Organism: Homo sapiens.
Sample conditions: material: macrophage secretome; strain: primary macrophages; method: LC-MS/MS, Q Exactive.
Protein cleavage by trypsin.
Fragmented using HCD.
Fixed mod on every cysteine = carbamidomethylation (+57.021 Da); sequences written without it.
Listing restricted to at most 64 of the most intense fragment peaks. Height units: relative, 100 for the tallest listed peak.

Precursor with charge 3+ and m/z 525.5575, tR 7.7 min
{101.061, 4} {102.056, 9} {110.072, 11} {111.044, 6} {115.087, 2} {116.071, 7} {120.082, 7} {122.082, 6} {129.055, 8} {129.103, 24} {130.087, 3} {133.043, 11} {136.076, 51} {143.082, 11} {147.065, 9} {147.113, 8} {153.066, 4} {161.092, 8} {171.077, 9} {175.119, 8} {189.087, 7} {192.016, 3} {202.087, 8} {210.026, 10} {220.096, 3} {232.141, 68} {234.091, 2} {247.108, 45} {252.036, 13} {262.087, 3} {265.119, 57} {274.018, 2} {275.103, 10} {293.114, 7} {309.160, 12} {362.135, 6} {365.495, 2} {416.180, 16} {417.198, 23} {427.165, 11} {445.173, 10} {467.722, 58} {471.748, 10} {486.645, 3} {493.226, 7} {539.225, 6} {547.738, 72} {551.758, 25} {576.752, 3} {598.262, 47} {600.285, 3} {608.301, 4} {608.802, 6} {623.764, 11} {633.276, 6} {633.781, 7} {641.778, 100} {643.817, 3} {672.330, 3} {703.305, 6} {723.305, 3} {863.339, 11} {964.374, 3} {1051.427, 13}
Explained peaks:
102.056: a1
133.043: immonium C(cam)
136.076: immonium Y
161.092: int ST-CO
171.077: int ST-H2O
175.119: y1
189.087: int ST
232.141: y2
234.091: int TC-CO
262.087: int TC
265.119: a2
275.103: b2-H2O
293.114: b2
309.160: y6++
362.135: b3-H2O
417.198: y8++
467.722: y9++
539.225: y10-NH3++
547.738: y10++
598.262: y11++
600.285: y6-NH3
641.778: y12++
723.305: y13++
Top candidate: EYSTCTSEGRGDGR
Reliability: 0.99
Other contenders: none close
Molecular formula: C60H95N21O27S; Precursor error: +5.1 ppm; Matched intensity: 62%; Bond coverage: 9 of 13; From protein: Matrix metalloproteinase-9 (MMP9, P14780); Precursor neutral mass: 1573.651 Da; Order not shown by the fragments: S7-E8, G9-D12